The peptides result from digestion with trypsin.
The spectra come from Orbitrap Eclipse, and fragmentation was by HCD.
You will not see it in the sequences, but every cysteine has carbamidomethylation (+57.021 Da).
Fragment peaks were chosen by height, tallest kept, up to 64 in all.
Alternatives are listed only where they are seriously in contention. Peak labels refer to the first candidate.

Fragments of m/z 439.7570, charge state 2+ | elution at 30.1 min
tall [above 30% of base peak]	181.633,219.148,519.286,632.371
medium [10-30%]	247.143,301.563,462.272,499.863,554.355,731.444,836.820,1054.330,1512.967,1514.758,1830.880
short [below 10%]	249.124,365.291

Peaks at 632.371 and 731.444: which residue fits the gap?
They sit 99.073 apart, and that matches valine (V) (residue mass 99.068).

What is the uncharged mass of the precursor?
The calculation (m/z − 1.00728) × 2 returns 877.499 Da.

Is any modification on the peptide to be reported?
The answer is no.

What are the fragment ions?
462.27 is y4, 519.29 is y5, 632.37 is y6, 731.44 is y7, 247.14 is b2, 219.15 is a2

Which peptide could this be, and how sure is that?
FVIGSSIR (confidence 99%)